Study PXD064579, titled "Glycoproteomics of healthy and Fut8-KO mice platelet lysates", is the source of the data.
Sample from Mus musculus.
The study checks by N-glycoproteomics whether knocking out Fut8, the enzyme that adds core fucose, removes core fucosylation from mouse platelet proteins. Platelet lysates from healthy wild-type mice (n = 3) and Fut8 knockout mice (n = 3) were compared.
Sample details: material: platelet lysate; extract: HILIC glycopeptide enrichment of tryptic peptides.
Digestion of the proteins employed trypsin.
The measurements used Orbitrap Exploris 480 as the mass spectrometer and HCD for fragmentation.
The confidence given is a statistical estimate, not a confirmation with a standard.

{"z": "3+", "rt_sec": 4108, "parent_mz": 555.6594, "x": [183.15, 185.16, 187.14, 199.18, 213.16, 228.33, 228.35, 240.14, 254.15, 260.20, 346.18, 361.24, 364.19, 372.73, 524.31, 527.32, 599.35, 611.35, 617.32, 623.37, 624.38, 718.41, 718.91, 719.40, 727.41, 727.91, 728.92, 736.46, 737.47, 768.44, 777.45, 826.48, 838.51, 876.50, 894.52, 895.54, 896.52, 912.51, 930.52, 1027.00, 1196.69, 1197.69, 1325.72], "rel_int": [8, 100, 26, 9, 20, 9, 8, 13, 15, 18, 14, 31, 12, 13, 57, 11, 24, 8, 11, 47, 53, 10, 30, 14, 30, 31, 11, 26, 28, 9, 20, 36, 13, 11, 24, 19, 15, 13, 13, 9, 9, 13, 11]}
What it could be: {"LVKEGPFGTLVYTIK": "very strong"}
Precursor error: +0.9 ppm; Matched intensity: 49%; Bonds covered: 9 of 14; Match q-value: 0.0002; Organism: Mus musculus; Observed mass: 1663.956 Da; Order taken from the database: L1-V2, K3-G5, G8-T9, I14-K15
Assignments: y2 = 260.20, y3 = 361.24, y4 = 524.31, y5 = 623.37, y6 = 736.46, y8 = 894.52, b2 = 213.16, b5 = 527.32, b6 = 624.38, y4-NH3++ = 254.15, y13-NH3++ = 718.41, a2 = 185.16, int VYT-H2O = 346.18, int VYT = 364.19